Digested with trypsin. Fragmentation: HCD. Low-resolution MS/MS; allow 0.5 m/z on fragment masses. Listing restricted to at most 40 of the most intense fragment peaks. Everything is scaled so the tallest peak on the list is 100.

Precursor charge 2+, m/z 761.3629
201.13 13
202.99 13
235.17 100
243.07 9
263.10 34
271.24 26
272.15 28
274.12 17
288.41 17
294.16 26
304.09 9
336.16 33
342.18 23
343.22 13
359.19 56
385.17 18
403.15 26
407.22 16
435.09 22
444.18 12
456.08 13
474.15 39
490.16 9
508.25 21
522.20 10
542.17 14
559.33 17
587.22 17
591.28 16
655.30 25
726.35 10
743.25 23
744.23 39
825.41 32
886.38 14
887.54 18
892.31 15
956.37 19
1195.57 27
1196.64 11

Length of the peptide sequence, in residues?
It has 13 residues.

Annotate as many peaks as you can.
* 294.16 = y2
* 407.22 = y3
* 508.25 = y4
* 655.30 = y5
* 385.17 = y6^2+
* 825.41 = y7
* 956.37 = y8
* 263.10 = b2
* 435.09 = b4
* 490.16 = y4-18
* 235.17 = a2

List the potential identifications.
VYGDMMGLFTIM[Oxidation]K
Confidence: high

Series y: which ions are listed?
y2, y3, y4, y5, y6, y7 and y8.

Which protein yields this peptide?
Argininosuccinate lyase (argH, O34858), residues 299 to 311.

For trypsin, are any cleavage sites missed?
No.

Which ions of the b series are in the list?
b2 and b4.